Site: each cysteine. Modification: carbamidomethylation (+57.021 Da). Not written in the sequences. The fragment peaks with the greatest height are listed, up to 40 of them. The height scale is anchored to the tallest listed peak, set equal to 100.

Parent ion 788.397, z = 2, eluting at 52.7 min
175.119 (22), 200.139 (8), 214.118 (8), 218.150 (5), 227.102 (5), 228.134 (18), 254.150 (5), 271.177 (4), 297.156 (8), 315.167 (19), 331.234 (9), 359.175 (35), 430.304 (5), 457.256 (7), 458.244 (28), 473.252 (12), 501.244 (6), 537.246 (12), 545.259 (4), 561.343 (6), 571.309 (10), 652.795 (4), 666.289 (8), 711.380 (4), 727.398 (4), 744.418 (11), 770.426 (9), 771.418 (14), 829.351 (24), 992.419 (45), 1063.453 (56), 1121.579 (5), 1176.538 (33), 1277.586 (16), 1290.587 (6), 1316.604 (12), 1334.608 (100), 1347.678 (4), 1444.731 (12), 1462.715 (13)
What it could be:
#1 IKGTLAYYETCTR	99%
Chemical formula: C69H110N18O22S
Theoretical neutral mass: 1574.7763 Da
Cleavages seen: 10 of 12
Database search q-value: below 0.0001
Protein: GH18 domain-containing protein (g.25228, A0A1B6GPN3)
Protein positions: 9-21
Peak labels:
175.119 22 y1
200.139 8 ?
214.118 8 ?
218.150 5 ?
227.102 5 ?
228.134 18 ?
254.150 5 ?
271.177 4 ?
297.156 8 ?
315.167 19 ?
331.234 9 ?
359.175 35 ?
430.304 5 ?
457.256 7 ?
458.244 28 ?
473.252 12 ?
501.244 6 ?
537.246 12 y4
545.259 4 ?
561.343 6 ?
571.309 10 ?
652.795 4 ?
666.289 8 y5
711.380 4 ?
727.398 4 ?
744.418 11 ?
770.426 9 ?
771.418 14 ?
829.351 24 y6
992.419 45 y7
1063.453 56 y8
1121.579 5 ?
1176.538 33 y9
1277.586 16 y10
1290.587 6 ?
1316.604 12 y11-H2O
1334.608 100 y11
1347.678 4 ?
1444.731 12 ?
1462.715 13 y12

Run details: Conditions of this sample: organism: Cuerna striata; material: spermatostyles (pooled from several males); extract: SDS-PAGE gel slice, in-gel tryptic digest; fraction: gel slice 3. The sample was digested using trypsin. The data come from Orbitrap Fusion Lumos.